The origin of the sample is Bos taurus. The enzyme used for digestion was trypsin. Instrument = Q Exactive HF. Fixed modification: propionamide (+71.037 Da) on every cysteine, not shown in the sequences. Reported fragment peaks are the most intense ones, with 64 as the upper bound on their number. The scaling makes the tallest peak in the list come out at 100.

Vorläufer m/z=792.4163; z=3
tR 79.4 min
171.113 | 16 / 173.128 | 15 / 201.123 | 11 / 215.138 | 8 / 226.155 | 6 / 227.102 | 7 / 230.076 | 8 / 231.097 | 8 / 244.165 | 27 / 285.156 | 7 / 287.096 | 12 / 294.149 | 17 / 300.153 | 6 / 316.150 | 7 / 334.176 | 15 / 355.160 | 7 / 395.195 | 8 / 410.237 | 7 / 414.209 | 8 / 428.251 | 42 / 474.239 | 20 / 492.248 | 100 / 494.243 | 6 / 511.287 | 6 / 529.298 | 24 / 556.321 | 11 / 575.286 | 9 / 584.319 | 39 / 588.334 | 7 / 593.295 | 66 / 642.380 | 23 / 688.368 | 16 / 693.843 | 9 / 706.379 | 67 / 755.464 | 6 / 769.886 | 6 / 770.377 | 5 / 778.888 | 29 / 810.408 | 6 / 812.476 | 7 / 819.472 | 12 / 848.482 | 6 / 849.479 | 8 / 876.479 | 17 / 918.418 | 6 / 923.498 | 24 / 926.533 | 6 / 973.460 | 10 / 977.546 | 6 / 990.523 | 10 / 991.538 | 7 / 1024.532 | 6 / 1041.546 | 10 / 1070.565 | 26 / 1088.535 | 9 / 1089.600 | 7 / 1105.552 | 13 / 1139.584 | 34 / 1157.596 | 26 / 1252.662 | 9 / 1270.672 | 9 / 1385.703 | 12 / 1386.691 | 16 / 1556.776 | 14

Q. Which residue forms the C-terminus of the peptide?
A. That is lysine (K).

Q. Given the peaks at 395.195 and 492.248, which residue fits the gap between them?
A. Peak-to-peak difference 97.053; matches proline (P), residue mass 97.053.

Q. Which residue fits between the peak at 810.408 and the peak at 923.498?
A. Measured gap 113.090 versus residue mass 113.084: a match to leucine or isoleucine (L/I).

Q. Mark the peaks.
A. 294.149 is y2 +M(ox)K; 395.195 is y3 +T; 492.248 is y4 +P; 593.295 is y5 +T; 706.379 is y6 +L; 819.472 is y7 +L; 410.237 is y7++; 876.479 is y8 +G; 990.523 is y9 +N; 1105.552 is y10 +D; 171.113 is b2 +GI; 334.176 is b3 +Y; 584.319 is b5 +LH; 810.408 is b7 +PE; 923.498 is b8 +L; 1070.565 is b9 +F; 1157.596 is b10 +S; 1270.672 is b11 +I; 1385.703 is b12 +D; 1556.776 is b14 +NG; 778.888 is b14++; 1041.546 is b19++; 428.251 is y4-CH4SO; 474.239 is y4-H2O; 529.298 is y5-CH4SO; 575.286 is y5-H2O; 642.380 is y6-CH4SO; 688.368 is y6-H2O; 755.464 is y7-CH4SO; 926.533 is y9-CH4SO; 1088.535 is y10-NH3; 1139.584 is b10-H2O; 1252.662 is b11-H2O; 769.886 is b14-H2O++; 770.377 is b14-NH3++; 556.321 is a5; 173.128 is internal SI-CO; 201.123 is internal SI; 215.138 is internal LT; 227.102 is internal PE; 230.076 is internal DN; 285.156 is internal NGL; 287.096 is internal DNG; 300.153 is internal TPT; 316.150 is internal SID; 414.209 is internal YLH

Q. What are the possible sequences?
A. GIYLHPELFSIDNGLLTPTM(ox)K, 0.99

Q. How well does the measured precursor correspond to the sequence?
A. The expected m/z is 792.4154, making the error +1.2 ppm.

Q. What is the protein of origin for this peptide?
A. Long-chain-fatty-acid--CoA ligase (ACSL1, A0AAA9TPD6), residues 726 to 746.

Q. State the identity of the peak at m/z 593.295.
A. It is y5 at m/z 593.295: the last 5 residues (TPTMK), charge 1+.